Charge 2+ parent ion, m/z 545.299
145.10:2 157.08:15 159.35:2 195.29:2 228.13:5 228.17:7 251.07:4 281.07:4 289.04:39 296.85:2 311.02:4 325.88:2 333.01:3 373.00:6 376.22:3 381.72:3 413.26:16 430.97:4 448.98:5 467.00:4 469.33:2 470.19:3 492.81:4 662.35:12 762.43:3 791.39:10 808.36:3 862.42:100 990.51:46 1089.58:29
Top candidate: VKAESAQASAK
Match confidence: 0.99
Other candidates: none close
Mods: none | Theoretical neutral mass: 1088.5826 Da | Bonds covered: 5 of 10 | Neutral mass: 1088.583 Da
Labelled peaks: 376.22 y4, 662.35 y7, 791.39 y8, 862.42 y9, 990.51 y10, 228.17 b2

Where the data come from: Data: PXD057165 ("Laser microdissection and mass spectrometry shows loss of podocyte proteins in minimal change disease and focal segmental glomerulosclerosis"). Organism: Homo sapiens. Experimental condition: material: kidney glomeruli (laser-microdissected, FFPE biopsy); clinical group: membranous nephropathy. Proteins were cut into peptides with trypsin. MS instrument: Q Exactive.